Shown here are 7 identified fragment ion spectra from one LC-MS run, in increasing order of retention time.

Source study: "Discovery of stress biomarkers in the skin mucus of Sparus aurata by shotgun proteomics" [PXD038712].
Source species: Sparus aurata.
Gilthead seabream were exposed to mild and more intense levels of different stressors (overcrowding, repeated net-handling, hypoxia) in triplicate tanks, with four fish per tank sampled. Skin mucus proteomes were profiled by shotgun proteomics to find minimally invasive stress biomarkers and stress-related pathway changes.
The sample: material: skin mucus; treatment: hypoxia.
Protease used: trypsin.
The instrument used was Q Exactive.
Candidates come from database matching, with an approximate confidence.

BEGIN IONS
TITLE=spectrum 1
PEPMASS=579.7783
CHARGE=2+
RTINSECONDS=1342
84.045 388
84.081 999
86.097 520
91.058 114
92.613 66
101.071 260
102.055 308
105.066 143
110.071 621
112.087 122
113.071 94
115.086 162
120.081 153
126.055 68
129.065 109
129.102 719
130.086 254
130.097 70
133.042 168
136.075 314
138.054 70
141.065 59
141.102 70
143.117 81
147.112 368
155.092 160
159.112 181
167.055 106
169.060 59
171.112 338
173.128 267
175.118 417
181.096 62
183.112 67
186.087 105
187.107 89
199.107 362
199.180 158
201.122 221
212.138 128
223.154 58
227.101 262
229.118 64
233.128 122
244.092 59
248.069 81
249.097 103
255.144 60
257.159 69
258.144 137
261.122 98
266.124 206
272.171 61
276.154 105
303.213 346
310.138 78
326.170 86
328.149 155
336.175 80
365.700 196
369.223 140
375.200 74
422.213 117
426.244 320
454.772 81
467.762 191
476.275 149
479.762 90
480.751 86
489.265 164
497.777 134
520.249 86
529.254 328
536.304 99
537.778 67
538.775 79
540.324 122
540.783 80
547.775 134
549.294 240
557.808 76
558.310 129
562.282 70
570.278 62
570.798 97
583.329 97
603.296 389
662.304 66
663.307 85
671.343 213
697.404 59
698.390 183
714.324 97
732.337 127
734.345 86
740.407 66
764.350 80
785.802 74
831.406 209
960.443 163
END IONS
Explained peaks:
- 147.11: y1 +K
- 276.15: y2 +E
- 603.30: y5 +PTE
- 732.34: y6 +E
- 831.41: y7 +V
- 960.44: y8 +E
- 529.25: y9^2+ +P
- 199.11: b2 +TP
- 328.15: b3 +E
- 129.10: y1-H2O
- 130.09: y1-NH3
- 258.14: y2-H2O
- 714.32: y6-H2O
- 520.25: y9-H2O^2+
- 181.10: b2-H2O
- 310.14: b3-H2O
- 171.11: a2
- 84.05: imm(E-H2O)
- 84.08: imm(K-NH3)
- 102.06: imm(E)
Possible sequences:
1. TPEVEPTEEK (0.99)
Modified residues: none | Error: -2.7 ppm | Measured neutral mass: 1157.542 Da | Order taken from the database: P6-E8

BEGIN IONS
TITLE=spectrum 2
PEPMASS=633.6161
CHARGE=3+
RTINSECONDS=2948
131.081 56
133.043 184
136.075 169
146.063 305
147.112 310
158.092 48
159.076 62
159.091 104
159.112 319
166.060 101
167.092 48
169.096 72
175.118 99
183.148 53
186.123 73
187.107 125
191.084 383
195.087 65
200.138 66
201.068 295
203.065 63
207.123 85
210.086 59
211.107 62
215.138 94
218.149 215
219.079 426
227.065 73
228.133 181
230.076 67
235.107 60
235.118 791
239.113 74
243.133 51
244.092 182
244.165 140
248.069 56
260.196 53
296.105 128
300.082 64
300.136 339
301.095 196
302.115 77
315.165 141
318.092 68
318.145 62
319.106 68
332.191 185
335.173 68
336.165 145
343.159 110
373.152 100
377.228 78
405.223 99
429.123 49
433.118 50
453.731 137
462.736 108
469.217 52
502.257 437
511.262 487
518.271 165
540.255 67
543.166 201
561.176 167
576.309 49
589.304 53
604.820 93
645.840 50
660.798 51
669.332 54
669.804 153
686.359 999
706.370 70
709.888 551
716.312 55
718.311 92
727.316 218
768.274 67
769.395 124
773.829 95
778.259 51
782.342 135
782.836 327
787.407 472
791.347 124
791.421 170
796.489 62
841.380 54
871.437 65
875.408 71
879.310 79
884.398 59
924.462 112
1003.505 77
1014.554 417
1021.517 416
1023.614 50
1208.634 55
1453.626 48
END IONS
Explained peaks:
- 147.11: y1 +K
- 218.15: y2 +A
- 332.19: y3 +N
- 518.27: y4 +W
- 589.30: y5 +A
- 686.36: y6 +P
- 787.41: y7 +T
- 924.46: y8 +H
- 462.74: y8^2+
- 1021.52: y9 +P
- 511.26: y9^2+
- 669.80: y12^2+ +SDD
- 1453.63: y13 +D
- 727.32: y13^2+
- 791.35: y14^2+ +Q
- 884.40: y16^2+ +SV
- 219.08: b2 +MS
- 318.15: b3 +V
- 200.14: y2-H2O
- 315.17: y3-NH3
- 669.33: y6-NH3
- 335.17: y6-NH3^2+
- 769.40: y7-H2O
- 453.73: y8-H2O^2+
- 1003.51: y9-H2O
- 502.26: y9-H2O^2+
- 660.80: y12-H2O^2+
- 718.31: y13-H2O^2+
- 782.34: y14-H2O^2+
- 782.84: y14-NH3^2+
- 201.07: b2-H2O
- 300.14: b3-H2O
- 191.08: a2
- 159.11: int(SV-CO)
- 169.10: int(PA)
- 187.11: int(SV)
- 203.07: int(DS)
- 207.12: int(PH-CO)
- 228.13: int(VQ)
- 235.12: int(PH)
- 239.11: int(HT)
- 244.09: int(QD)
- 300.08: int(DSD-H2O)
- 318.09: int(DSD)
- 336.17: int(PHT)
- 343.16: int(VQD)
- 433.12: int(DSDD)
- 469.22: int(PAWN)
- 540.26: int(PAWNA)
- 159.09: imm(W)
Possible sequences:
1. MSVQDSDDPHTPAWNAK (0.99)
Modified residues: none | Error: -0.0 ppm | Measured neutral mass: 1897.826 Da | Order taken from the database: S6-D8

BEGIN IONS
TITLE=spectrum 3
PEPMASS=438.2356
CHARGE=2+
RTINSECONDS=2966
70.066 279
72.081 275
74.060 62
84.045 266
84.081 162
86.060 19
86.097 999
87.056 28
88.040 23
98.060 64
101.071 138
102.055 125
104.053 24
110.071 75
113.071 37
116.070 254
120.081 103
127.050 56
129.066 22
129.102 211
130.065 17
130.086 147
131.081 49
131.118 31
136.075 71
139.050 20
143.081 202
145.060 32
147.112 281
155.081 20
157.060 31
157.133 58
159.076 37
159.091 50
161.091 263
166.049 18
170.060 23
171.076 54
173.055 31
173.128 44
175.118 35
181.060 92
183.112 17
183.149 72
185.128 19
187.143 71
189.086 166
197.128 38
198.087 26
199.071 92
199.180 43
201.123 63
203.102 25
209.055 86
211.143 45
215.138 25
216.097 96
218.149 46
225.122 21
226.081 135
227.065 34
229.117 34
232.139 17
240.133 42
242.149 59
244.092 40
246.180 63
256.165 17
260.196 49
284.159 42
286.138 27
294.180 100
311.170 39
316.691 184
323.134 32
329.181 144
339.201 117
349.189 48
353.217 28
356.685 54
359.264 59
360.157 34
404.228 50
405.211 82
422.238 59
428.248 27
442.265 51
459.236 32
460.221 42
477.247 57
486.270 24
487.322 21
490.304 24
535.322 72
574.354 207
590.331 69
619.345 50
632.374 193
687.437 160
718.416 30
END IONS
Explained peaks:
- 147.11: y1 +K
- 218.15: y2 +A
- 349.19: y3 +M
- 477.25: y4 +Q
- 590.33: y5 +I
- 173.06: b2 +GD
- 286.14: b3 +L
- 129.10: y1-H2O
- 130.09: y1-NH3
- 201.12: y2-NH3
- 459.24: y4-H2O
- 460.22: y4-NH3
- 145.06: a2
- 486.27: int(LIQM)
- 84.05: imm(Q-NH3)
- 84.08: imm(K-NH3)
- 86.10: imm(L/I)
- 88.04: imm(D)
- 101.07: imm(Q)
- 104.05: imm(M)
Possible sequences:
1. GDLIQMAK (0.95)
Modified residues: none | Error: -1.8 ppm | Measured neutral mass: 874.457 Da | Order taken from the database: G1-D2

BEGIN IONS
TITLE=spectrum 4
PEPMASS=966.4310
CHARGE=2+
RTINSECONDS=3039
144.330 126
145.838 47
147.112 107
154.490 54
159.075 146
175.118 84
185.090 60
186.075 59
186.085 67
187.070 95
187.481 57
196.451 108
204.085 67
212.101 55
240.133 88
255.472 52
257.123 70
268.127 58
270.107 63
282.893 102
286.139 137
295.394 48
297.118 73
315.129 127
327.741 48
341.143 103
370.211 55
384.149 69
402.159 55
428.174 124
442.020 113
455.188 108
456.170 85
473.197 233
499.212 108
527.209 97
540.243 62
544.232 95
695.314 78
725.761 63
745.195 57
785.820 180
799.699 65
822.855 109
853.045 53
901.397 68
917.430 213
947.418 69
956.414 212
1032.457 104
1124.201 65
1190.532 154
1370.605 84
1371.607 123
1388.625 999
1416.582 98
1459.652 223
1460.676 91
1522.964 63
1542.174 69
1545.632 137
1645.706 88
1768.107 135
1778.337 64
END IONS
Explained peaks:
- 147.11: y1 +K
- 917.43: y8
- 1032.46: y9 +D
- 1190.53: y11 +SA
- 1388.63: y13 +PT
- 1459.65: y14 +A
- 159.08: b2 +SA
- 402.16: b4 +EN
- 473.20: b5 +A
- 544.23: b6 +A
- 1370.61: y13-H2O
- 1371.61: y13-NH3
- 270.11: b3-H2O
- 384.15: b4-H2O
- 455.19: b5-H2O
- 456.17: b5-NH3
- 527.21: b6-NH3
- 186.09: int(NA)
- 187.07: int(AD)
- 240.13: int(AAP)
- 257.12: int(NAA)
- 268.13: int(PTS-H2O)
- 286.14: int(PTS)
- 297.12: int(AEN-H2O)
- 315.13: int(AEN)
Possible sequences:
1. SAENAAPTSADGSFTNTYK (0.90)
Modified residues: none | Error: -3.6 ppm | Measured neutral mass: 1930.847 Da | Order taken from the database: S1-A2, E3-N4, P7-T8, S9-A10, G12-Y18

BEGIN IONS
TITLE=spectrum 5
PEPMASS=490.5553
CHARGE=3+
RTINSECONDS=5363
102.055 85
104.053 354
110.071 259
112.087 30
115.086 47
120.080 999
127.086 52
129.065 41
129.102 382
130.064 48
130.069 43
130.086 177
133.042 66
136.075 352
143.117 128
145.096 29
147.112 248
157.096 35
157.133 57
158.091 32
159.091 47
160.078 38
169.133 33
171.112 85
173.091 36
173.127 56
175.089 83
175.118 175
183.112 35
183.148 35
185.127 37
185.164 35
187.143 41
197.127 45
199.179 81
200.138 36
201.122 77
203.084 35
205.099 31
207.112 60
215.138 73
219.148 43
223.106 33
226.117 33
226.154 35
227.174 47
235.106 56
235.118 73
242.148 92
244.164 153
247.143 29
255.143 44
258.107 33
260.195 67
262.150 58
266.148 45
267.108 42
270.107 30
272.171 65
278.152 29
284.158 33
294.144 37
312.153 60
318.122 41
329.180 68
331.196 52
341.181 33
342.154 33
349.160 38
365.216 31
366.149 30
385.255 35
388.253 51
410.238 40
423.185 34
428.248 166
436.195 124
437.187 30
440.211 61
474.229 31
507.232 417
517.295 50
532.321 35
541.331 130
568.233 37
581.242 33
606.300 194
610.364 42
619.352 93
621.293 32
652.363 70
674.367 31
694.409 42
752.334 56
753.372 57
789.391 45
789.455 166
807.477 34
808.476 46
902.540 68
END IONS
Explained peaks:
- 175.12: y1 +R
- 436.20: y3 +TC(cam)
- 507.23: y4 +A
- 606.30: y5 +V
- 753.37: y6 +F
- 158.09: y1-NH3
- 318.12: y2-NH3
- 205.10: a2
- 423.19: int(TSYA)
- 104.05: imm(M)
- 112.09: imm(R-NH3)
- 120.08: imm(F)
- 133.04: imm(C(cam))
- 136.08: imm(Y)
Possible sequences:
1. MTSYAYFVATC(cam)R (0.90)
Modified residues: carbamidomethylation on C11 | Error: -2.6 ppm | Measured neutral mass: 1468.644 Da | Order taken from the database: M1-Y6, T10-C11

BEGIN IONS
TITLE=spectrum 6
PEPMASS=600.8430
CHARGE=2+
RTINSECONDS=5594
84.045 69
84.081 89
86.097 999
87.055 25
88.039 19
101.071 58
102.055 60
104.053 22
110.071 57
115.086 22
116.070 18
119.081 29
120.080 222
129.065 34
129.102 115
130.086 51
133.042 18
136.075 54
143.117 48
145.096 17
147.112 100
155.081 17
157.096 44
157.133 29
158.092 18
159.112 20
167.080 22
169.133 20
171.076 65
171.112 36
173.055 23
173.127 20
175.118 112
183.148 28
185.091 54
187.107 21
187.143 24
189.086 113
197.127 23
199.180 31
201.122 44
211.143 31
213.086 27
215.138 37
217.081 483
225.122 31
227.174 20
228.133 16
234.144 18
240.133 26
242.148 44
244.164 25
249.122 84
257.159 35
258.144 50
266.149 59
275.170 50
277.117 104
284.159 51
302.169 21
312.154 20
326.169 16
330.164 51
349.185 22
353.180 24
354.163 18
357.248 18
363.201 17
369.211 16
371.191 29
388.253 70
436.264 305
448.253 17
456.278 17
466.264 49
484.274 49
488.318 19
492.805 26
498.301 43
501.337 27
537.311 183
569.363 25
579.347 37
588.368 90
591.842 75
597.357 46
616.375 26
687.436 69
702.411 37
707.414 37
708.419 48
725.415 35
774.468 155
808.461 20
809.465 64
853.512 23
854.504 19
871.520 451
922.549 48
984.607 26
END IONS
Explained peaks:
- 147.11: y1 +K
- 275.17: y2 +Q
- 388.25: y3 +L
- 501.34: y4 +L
- 588.37: y5 +S
- 687.44: y6 +V
- 774.47: y7 +S
- 871.52: y8 +P
- 436.26: y8^2+
- 984.61: y9 +L
- 492.81: y9^2+
- 217.08: b2 +TD
- 330.16: b3 +L
- 129.10: y1-H2O
- 130.09: y1-NH3
- 257.16: y2-H2O
- 258.14: y2-NH3
- 853.51: y8-H2O
- 312.15: b3-H2O
- 189.09: a2
- 302.17: a3
- 591.84: parent-H2O^2+
- 157.10: int(PS-CO)
- 159.11: int(SV-CO)
- 167.08: int(PS-H2O)
- 173.13: int(SL-CO)
- 183.15: int(LP-CO)
- 185.09: int(PS)
- 187.11: int(SV)
- 199.18: int(LL-CO)
- 201.12: int(SL)
- 211.14: int(LP)
- 227.17: int(LL)
- 242.15: int(LQ)
- 266.15: int(PSV-H2O)
- 284.16: int(PSV)
- 326.17: int(DLP)
- 371.19: int(PSVS)
- 484.27: int(PSVSL)
- 597.36: int(PSVSLL)
- 84.05: imm(Q-NH3)
- 84.08: imm(K-NH3)
- 86.10: imm(L/I)
- 88.04: imm(D)
- 101.07: imm(Q)
Possible sequences:
1. TDLPSVSLLQK (0.99)
Modified residues: none | Error: -3.9 ppm | Measured neutral mass: 1199.671 Da | Order taken from the database: T1-D2

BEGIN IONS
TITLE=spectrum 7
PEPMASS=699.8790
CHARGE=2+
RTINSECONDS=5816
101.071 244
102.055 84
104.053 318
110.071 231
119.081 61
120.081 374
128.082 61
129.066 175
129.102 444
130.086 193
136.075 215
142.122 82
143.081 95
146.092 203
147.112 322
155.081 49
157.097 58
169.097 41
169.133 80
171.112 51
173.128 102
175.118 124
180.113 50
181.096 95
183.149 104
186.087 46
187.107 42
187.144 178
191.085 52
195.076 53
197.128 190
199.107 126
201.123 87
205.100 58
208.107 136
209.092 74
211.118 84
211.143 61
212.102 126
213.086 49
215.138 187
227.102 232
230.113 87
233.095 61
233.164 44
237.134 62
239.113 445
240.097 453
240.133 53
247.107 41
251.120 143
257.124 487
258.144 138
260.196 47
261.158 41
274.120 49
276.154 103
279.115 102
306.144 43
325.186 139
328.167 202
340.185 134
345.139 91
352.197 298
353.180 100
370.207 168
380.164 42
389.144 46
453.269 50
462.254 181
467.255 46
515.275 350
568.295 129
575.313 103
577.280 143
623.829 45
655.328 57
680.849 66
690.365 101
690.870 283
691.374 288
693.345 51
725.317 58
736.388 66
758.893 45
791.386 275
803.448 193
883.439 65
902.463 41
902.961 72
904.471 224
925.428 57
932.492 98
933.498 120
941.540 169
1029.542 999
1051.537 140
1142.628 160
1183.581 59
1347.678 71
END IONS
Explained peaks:
- 147.11: y1 +K
- 276.15: y2 +E
- 462.25: y4 +SV
- 577.28: y5 +D
- 690.37: y6 +L
- 803.45: y7 +L
- 932.49: y8 +E
- 1029.54: y9 +P
- 515.28: y9^2+
- 1142.63: y10 +I
- 257.12: b2 +QQ
- 370.21: b3 +I
- 467.26: b4 +P
- 129.10: y1-H2O
- 130.09: y1-NH3
- 258.14: y2-H2O
- 239.11: b2-H2O
- 240.10: b2-NH3
- 352.20: b3-H2O
- 353.18: b3-NH3
- 101.07: a1
- 690.87: parent-H2O^2+
- 169.10: int(SV-H2O)
- 183.15: int(IP-CO)
- 187.11: int(SV)
- 199.11: int(PE-CO)
- 209.09: int(PE-H2O)
- 211.14: int(IP)
- 227.10: int(PE)
- 340.19: int(IPE)
- 453.27: int(IPEL)
- 568.30: int(PELLD)
- 655.33: int(PELLDS)
- 102.06: imm(E)
- 691.37: parent-H2O^2+ isotope
Possible sequences:
1. QQIPELLDSVEK (0.99)
Modified residues: none | Error: +2.3 ppm | Measured neutral mass: 1397.743 Da | Order taken from the database: S9-V10